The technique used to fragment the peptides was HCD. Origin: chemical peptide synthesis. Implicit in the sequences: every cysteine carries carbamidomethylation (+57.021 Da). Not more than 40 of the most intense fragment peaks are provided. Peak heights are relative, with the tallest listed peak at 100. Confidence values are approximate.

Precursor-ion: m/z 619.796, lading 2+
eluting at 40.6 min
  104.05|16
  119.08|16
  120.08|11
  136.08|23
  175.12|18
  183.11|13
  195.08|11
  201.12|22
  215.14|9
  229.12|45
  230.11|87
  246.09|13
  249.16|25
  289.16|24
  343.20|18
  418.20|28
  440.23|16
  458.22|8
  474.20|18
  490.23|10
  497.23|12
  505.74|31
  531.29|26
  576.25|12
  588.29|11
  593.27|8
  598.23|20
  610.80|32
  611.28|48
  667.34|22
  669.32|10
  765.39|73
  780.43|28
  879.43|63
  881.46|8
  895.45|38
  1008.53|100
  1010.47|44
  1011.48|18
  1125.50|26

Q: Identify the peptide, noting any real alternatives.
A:
* LDMNFSLENR - 0.99

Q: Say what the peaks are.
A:
104.05	immonium M
120.08	immonium F
175.12	y1
201.12	a2
229.12	b2
246.09	internal MN
289.16	y2
418.20	y3
474.20	b4
497.23	y8-NH3 2+
505.74	y8 2+
531.29	y4
611.28	parent-NH3 2+
765.39	y6
879.43	y7
1010.47	y8
1125.50	y9